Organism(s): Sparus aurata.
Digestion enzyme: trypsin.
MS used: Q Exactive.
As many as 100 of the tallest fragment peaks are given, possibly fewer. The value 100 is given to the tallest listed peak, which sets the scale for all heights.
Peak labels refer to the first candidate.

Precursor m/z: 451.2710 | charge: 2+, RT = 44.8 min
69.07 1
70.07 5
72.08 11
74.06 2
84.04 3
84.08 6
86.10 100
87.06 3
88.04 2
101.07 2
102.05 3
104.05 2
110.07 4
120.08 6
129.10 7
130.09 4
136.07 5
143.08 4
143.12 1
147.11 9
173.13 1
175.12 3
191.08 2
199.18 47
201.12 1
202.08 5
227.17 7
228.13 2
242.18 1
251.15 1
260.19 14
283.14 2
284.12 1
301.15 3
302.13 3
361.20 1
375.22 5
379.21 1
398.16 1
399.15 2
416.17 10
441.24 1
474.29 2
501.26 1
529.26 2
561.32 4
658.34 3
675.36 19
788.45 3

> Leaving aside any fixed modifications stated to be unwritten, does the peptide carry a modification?
Negative.

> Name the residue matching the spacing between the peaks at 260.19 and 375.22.
The gap equals 115.03 and corresponds to aspartate (D), which has a residue mass of 115.03.

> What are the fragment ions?
72.08	Imm-V
84.08	Imm-K-17
86.10	Imm-L/I
87.06	Imm-N
88.04	Imm-D
129.10	y1-18
130.09	y1-17
147.11	y1
199.18	a2
202.08	internal NS
227.17	b2
228.13	internal IN
242.18	y2-18
260.19	y2
283.14	internal NSV-18
284.12	internal SVD-18
301.15	internal NSV
302.13	internal SVD
375.22	y3
416.17	internal NSVD
474.29	y4
561.32	y5
658.34	y6-17
675.36	y6
788.45	y7

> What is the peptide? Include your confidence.
LINSVDIK 0.99